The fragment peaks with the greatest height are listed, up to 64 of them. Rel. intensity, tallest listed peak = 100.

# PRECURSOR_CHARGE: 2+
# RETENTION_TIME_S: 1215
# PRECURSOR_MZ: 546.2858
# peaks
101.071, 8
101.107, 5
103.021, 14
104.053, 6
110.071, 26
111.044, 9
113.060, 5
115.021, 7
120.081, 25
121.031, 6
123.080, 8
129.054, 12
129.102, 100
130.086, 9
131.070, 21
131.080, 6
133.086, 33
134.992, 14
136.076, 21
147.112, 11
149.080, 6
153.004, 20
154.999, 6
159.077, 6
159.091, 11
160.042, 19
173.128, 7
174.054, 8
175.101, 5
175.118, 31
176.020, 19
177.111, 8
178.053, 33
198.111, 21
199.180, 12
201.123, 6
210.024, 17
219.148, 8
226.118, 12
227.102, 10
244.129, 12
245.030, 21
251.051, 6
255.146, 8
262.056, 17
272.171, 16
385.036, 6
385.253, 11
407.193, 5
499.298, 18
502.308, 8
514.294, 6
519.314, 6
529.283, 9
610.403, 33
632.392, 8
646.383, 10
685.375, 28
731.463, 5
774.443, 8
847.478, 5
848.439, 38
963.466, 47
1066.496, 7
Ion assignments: [(175.12, "y(1) +R"), (272.17, "y(2) +P"), (385.25, "y(3) +L"), (499.30, "y(4) +N"), (685.38, "y(5) +W"), (848.44, "y(6) +Y"), (963.47, "y(7) +D"), (244.13, "b(2) +KD"), (407.19, "b(3) +Y"), (255.15, "y(2)-17"), (226.12, "b(2)-18"), (227.10, "b(2)-17"), (101.11, "a(1)"), (136.08, "imm. Y"), (159.09, "imm. W")]
Proposed sequence: KDYWNLPR
Probability correct: 99%
PTMs: none | Molecular formula: C51H74N14O13 | Share of listed intensity explained: 29% | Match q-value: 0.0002 | From protein: Predicted gene, 56924 (Gm56924, A0A8V5KY98) | Protein positions: 132-139

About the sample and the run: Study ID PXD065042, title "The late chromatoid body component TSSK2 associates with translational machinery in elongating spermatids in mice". The sample was taken from Mus musculus. Conditions of this sample: strain: C57BL/6; material: testis lysate; treatment: anti-TSSK2 immunoprecipitation; extract: co-immunoprecipitation on Protein G beads. Digestion enzyme: trypsin. Fragment spectra were generated by HCD and measured on Q Exactive HF.